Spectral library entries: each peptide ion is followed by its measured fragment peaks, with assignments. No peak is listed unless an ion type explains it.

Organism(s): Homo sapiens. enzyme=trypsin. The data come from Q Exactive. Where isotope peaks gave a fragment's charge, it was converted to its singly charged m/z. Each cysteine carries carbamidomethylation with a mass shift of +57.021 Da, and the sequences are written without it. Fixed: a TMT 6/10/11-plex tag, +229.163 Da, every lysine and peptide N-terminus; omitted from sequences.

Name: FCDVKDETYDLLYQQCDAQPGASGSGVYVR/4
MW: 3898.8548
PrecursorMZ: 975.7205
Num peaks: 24
136.08 6 imm(Y)
155.08 2 PG internal
175.12 4 y1
226.12 2 QP internal
230.17 5 intact tag
276.06 2 CD internal
292.13 2 YQ internal
347.10 2 CDA internal
404.12 1 QCD internal
437.25 2 y3
652.30 7 b3
676.85 4 b7++
680.38 1 y6
727.37 1 b8++
737.39 6 y7
824.42 9 y8
895.46 4 y9
952.48 9 y10
1049.54 79 y11
1108.62 2 b5
1223.65 11 b6
1731.83 100 b10
1844.91 48 b11
1958.00 39 b12
Estimated probability: 0.99

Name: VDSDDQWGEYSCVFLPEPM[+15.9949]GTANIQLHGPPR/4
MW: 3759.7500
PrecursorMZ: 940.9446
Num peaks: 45
120.08 6 imm(F)
133.04 4 imm(C(cam))
136.08 25 imm(Y)
159.09 29 imm(W)
187.07 6 GE internal
199.11 7 PE-CO internal
227.10 7 PE internal
230.17 9 intact tag
232.11 7 CV-CO internal
245.09 8 PM[+15.9949] internal
248.07 3 SC internal
260.11 5 CV internal
302.11 4 PM[+15.9949]G internal
329.24 4 b1
347.14 9 SCV internal
369.22 14 y3
373.15 7 WGE internal
407.17 4 CVF internal
409.22 2 y4-NH3
426.24 35 y4
444.26 10 b2
563.30 23 y5
646.32 18 b4
676.39 16 y6
761.35 49 b5
804.44 21 y7
861.41 6 a6
871.40 2 b6-H2O
889.41 100 b6
917.53 11 y8
1031.57 15 y9
1047.49 3 a7
1075.48 25 b7
1102.61 15 y10
1132.51 27 b8
1203.66 2 y11
1233.56 5 a9
1260.68 24 y12
1261.55 47 b9
1343.71 6 y13-CH4SO
1424.61 4 b10
1440.77 83 y14-CH4SO
1504.76 82 y14
1666.86 43 y16-CH4SO
1730.85 21 y16
Estimated probability: 0.99